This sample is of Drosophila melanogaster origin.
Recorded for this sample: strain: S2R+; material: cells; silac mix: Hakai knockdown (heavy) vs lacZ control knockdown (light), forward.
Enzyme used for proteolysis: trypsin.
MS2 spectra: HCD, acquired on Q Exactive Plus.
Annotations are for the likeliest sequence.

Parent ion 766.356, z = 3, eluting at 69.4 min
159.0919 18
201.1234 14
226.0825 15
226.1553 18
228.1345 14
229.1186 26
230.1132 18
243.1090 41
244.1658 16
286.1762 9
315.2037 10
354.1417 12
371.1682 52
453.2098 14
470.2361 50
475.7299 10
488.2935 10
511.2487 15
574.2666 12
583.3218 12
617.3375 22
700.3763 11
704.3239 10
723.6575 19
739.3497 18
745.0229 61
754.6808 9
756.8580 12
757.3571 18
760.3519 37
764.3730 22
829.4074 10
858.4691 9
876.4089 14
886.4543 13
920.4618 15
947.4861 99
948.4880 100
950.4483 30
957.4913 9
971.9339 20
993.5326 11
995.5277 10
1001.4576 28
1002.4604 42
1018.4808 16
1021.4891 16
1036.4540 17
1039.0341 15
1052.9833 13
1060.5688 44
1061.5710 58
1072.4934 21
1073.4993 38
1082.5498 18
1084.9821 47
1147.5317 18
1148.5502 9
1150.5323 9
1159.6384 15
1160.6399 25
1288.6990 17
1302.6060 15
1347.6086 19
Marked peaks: y(4) at 488.2935, y(5) +E at 617.3375, y(6) +M[Oxidation] at 764.3730, y(7) +W at 950.4483, y(7)^2 at 475.7299, y(8) +A at 1021.4891, y(8)^2 at 511.2487, y(9) +E at 1150.5323, y(17)^2 at 971.9339, y(18)^2 +E at 1036.4540, y(19)^2 +P at 1084.9821, y(19)^3 at 723.6575, b(2) +KP at 226.1553, b(8) at 876.4089, b(10) +AA at 1018.4808, b(11) +E at 1147.5317, b(11)^2 at 574.2666, b(13) +EA at 1347.6086, y(6)-CH4SO at 700.3763, y(7)-CH4SO at 886.4543, y(8)-CH4SO at 957.4913, y(19)-CH4SO^2 at 1052.9833, b(10)-NH3 at 1001.4576, precursor-CH4SO^3 at 745.0229, precursor-H2O^3 at 760.3519, internal SAA at 230.1132, W immonium at 159.0919
Likeliest peptide: KPESFESAAAEEAWM[Oxidation]ENARK (very strong, 99%)
PTMs: oxidation on M15; Explained intensity: 37%; Cleavages seen: 11 of 19; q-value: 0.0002; Protein's organism: Drosophila melanogaster; Neutral mass: 2296.046 Da